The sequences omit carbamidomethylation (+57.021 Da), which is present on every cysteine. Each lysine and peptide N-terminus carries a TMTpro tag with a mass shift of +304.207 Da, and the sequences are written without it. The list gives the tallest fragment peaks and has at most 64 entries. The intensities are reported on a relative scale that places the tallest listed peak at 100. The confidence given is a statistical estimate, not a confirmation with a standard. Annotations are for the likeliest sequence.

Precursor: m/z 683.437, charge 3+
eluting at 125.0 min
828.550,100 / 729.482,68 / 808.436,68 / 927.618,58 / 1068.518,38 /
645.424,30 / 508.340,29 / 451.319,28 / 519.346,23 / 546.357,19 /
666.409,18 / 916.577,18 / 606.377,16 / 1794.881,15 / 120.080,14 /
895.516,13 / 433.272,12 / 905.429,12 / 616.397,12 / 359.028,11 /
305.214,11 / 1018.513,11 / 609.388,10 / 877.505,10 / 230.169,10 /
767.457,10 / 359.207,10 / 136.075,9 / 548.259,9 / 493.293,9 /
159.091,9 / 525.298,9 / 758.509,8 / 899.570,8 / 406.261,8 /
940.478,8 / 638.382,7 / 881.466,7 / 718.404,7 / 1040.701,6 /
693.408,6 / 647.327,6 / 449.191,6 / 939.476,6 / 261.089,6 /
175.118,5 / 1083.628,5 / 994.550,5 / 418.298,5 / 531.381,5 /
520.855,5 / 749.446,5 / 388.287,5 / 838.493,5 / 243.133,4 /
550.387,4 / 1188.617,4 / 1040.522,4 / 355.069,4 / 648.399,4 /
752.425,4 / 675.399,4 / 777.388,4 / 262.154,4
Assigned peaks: {"451.319": "y1 +K", "508.340": "y2 +G", "609.388": "y3 +T", "666.409": "y4 +G", "767.457": "y5 +T", "838.493": "y6 +A", "895.516": "y7 +G", "406.261": "b1 +T", "519.346": "b2 +L", "616.397": "b3 +P", "729.482": "b4 +L", "828.550": "b5 +V", "927.618": "b6 +V", "1040.701": "b7 +I", "648.399": "y4-18", "749.446": "y5-18", "877.505": "y7-18", "305.214": "intact tag"}
Best hit: TLPLVVILGATGTGK [confident, 99%]
Modified residues: only the fixed ones | Matched intensity: 47% | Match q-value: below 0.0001 | From protein: tRNA dimethylallyltransferase (Trit1, Q80UN9) | Taxon: Mus musculus | Measured neutral mass: 2047.289 Da | Stretches of unproven order: none
Probable second peptide in the scan: QIVLTGILEQVVNCR, charge 3, m/z 682.73; its peaks: y1 175.118, y3 449.191, b2 546.357, y4 548.259, b3 645.424, y5 647.327, b4 758.509, b6 916.577

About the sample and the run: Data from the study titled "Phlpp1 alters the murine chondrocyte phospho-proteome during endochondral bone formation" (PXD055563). The sample was sourced from Mus musculus. Sample conditions: material: chondrocytes; extract: total protein (unenriched); fraction: 09. Digestion was done with trypsin. Which instrument? Orbitrap Fusion Lumos.